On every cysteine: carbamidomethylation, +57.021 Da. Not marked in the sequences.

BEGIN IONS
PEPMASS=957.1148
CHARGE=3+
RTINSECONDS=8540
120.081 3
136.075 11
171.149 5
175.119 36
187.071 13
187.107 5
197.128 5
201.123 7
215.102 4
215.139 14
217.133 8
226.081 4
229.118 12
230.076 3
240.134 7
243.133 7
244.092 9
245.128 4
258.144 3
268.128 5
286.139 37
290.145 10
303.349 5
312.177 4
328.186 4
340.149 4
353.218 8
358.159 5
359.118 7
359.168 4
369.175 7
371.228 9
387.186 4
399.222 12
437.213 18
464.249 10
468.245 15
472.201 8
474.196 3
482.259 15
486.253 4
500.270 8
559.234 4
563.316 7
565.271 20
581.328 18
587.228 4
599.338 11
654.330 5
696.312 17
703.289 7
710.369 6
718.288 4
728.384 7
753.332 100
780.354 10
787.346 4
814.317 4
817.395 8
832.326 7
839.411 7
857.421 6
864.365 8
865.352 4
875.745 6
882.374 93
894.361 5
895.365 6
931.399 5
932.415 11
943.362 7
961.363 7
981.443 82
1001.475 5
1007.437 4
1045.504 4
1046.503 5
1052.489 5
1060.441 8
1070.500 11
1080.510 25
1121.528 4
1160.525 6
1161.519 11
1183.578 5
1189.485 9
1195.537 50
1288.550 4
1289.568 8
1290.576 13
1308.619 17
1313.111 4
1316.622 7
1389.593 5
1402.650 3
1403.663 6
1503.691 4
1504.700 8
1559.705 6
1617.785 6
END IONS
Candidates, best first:
#1 EGVITVEEGSGLEDELDVVEGM[+15.9949]QFDR selected as M+1 (0.50)
#2 EGVITVEEGTSLSNELDVVEGM[+15.9949]QFDR (0.40)
Different peptides fit this precursor.
Measured neutral mass: 2868.323 Da (M+1 peak)
Identified fragments (first sequence): immonium F = 120.08; y1+ = 175.12; b2+ = 187.07; a3+ = 258.14; b3-H2O+ = 268.13; b3+ = 286.14; y2+ = 290.15; int(LDV) = 328.19; int(VEE-H2O) = 340.15; int(VEE) = 358.16; a4+ = 371.23; int(SGLE) = 387.19; b4+ = 399.22; y3+ = 437.21; b5-H2O+ = 482.26; b5+ = 500.27; y4+ = 565.27; b6-H2O+ = 581.33; b6+ = 599.34; b7-H2O+ = 710.37; b7+ = 728.38; b8-H2O+ = 839.41; b8+ = 857.42; b10+ = 1001.48

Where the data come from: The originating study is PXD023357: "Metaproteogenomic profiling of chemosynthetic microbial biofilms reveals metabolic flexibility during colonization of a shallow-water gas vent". Sample details: organism: microbial mat metagenome (Epsilon- and Gammaproteobacteria); material: filamentous microbial biofilm; setting: shallow-water marine gas vent, about 3 m depth; extract: total protein, Laemmli buffer and urea, in-gel trypsin digest; method: label-free nanoLC-MS/MS, C18, Q Exactive HF, data-dependent acquisition. Digestion: trypsin.